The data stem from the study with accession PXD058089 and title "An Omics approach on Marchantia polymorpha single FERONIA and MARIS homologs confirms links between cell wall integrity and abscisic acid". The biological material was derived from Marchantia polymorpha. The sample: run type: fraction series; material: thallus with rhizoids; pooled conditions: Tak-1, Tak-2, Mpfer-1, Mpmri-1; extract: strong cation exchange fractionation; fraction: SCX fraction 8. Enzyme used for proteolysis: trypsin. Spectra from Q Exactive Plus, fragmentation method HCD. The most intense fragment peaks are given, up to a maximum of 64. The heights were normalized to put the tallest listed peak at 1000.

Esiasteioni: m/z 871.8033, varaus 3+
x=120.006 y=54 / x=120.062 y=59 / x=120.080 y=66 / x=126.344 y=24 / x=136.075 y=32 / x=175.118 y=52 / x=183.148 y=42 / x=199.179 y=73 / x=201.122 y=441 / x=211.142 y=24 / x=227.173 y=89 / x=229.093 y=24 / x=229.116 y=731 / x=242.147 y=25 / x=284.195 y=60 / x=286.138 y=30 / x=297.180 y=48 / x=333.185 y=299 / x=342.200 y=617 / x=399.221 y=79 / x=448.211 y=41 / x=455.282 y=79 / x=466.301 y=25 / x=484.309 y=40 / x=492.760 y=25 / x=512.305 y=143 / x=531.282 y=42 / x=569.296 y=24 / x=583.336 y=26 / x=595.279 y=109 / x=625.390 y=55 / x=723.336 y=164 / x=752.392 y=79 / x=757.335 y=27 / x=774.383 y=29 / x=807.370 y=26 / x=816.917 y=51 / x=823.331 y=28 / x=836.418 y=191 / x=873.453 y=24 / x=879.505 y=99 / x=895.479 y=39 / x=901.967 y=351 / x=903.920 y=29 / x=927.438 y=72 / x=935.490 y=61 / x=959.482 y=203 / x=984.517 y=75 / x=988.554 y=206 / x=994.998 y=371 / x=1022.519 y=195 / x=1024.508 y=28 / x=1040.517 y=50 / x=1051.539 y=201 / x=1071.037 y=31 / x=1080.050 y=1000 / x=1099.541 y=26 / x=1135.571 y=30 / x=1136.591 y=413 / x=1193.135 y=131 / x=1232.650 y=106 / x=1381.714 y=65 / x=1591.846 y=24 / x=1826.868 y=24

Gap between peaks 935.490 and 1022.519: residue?
A difference of 87.029 is observed; it matches serine (S), residue mass 87.032.

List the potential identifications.
DILLGLADGLERDPISVIQFDGTR
Certainty: 0.99

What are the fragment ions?
120.080 [imm F] | 175.118 [y1] | 183.148 [internal PI-CO] | 199.179 [internal IL-CO] | 201.122 [a2] | 211.142 [internal PI] | 227.173 [internal IL] | 229.116 [b2] | 242.147 [internal IQ] | 284.195 [internal LLG] | 286.138 [internal DGL] | 333.185 [y3] | 342.200 [b3] | 448.211 [y4] | 455.282 [b4] | 484.309 [a5] | 512.305 [b5] | 595.279 [y5] | 625.390 [b6] | 723.336 [y6] | 752.392 [y13++] | 816.917 [y14++] | 836.418 [y7] | 873.453 [y15++] | 901.967 [y16++] | 935.490 [y8] | 959.482 [y17++] | 994.998 [y18++] | 1022.519 [y9] | 1051.539 [y19++] | 1071.037 [y20-H2O++] | 1080.050 [y20++] | 1136.591 [y21++] | 1193.135 [y22++] | 1232.650 [y11] | 1381.714 [b13] | 1591.846 [b15]

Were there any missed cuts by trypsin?
1, on the C-terminal side of R12.

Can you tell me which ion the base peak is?
Identity of m/z 1080.050: y20++ - the last 20 residues (GLADGLERDPISVIQFDGTR), charge 2+.

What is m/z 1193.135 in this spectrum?
m/z 1193.135 is assigned as y22++, that is, the last 22 residues (LLGLADGLERDPISVIQFDGTR), charge 2+.